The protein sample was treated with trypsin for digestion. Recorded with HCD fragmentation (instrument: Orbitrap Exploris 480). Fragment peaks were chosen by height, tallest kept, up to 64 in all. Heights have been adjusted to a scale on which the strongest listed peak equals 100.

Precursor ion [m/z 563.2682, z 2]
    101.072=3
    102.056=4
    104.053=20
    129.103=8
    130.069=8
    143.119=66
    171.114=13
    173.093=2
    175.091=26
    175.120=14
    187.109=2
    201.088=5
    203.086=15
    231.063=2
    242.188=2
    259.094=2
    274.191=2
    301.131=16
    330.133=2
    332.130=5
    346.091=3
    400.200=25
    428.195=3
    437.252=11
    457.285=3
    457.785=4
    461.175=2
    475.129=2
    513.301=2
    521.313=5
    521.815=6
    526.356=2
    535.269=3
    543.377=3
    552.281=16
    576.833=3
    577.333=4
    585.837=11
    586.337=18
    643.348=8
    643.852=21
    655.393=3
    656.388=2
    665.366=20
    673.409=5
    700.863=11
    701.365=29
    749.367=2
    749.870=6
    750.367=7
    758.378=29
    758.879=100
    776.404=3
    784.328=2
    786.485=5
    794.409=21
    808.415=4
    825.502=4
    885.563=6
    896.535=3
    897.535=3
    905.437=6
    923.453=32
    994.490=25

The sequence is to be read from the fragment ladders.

The precursor has m/z 563.2682 and charge 2+, which gives a neutral mass of 1124.522 Da.

y series | from C-terminus | start H2O + H+ (19.018):
y1 175.120: +156.102 = R
y2 274.191: +99.071 = V
y3 437.252: +163.061 = Y
y4 552.281: +115.029 = D
y5 665.366: +113.085 = L/I
y6 794.409: +129.043 = E
y7 923.453: +129.044 = E
y8 994.490: +71.037 = A
Step from the last y ion to MH+: 131.04 = M

Beginning at a proton (1.007), read the b ions from the N-terminus:
b2 203.086: +202.079 = a gap that may be A + M, or C + V, or D + S, or T + T (this step gives no order)
b3 332.130: +129.044 = E
b4 461.175: +129.045 = E

Peptide matched to the spectrum: MAEEIDYVR, computed mass 1124.517 Da. The mass differences alone cannot distinguish L from I.

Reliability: secure
What each peak is:
immonium E: 102.056
immonium M: 104.053
a2: 175.091
y1: 175.120
b2: 203.086
y2: 274.191
int AEE: 330.133
b3: 332.130
y3: 437.252
b4: 461.175
y4: 552.281
y5: 665.366
y6-18: 776.404
y6: 794.409
y7-18: 905.437
y7: 923.453
y8: 994.490